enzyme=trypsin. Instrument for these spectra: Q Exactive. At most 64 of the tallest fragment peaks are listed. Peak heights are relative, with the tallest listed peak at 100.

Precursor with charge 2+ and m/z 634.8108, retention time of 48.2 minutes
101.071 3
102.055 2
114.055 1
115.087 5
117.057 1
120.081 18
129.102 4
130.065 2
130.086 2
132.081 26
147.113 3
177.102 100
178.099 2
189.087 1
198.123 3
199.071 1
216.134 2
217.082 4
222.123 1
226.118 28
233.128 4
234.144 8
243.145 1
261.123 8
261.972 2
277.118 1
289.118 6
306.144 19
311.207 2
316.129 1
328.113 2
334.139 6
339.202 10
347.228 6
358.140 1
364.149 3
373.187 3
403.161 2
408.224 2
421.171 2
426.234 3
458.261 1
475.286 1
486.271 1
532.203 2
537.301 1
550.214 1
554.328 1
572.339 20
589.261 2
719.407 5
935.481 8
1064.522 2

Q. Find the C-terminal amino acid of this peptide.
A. Lysine, written K.

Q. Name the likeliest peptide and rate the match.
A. (+57.02)-FESEFPQISK (fairly high, 90%)

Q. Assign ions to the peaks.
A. 101.071 [immonium Q], 102.055 [immonium E], 120.081 [immonium F], 129.102 [y1-H2O], 130.086 [y1-NH3], 147.113 [y1], 177.102 [a1], 189.087 [internal ES-CO], 198.123 [internal PQ-CO], 199.071 [internal ES-H2O], 216.134 [y2-H2O], 217.082 [internal ES], 226.118 [internal PQ], 234.144 [y2], 277.118 [internal EF], 306.144 [a2], 316.129 [b2-H2O], 334.139 [b2], 339.202 [internal PQI], 347.228 [y3], 364.149 [internal SEF], 373.187 [internal FPQ], 403.161 [b3-H2O], 421.171 [b3], 426.234 [internal PQIS], 458.261 [y4-NH3], 475.286 [y4], 486.271 [internal FPQI], 532.203 [b4-H2O], 550.214 [b4], 554.328 [y5-H2O], 572.339 [y5], 719.407 [y6], 935.481 [y8], 1064.522 [y9]

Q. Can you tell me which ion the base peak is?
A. m/z 177.102 is identified as a1, representing the first residue (F), charge 1+, minus CO.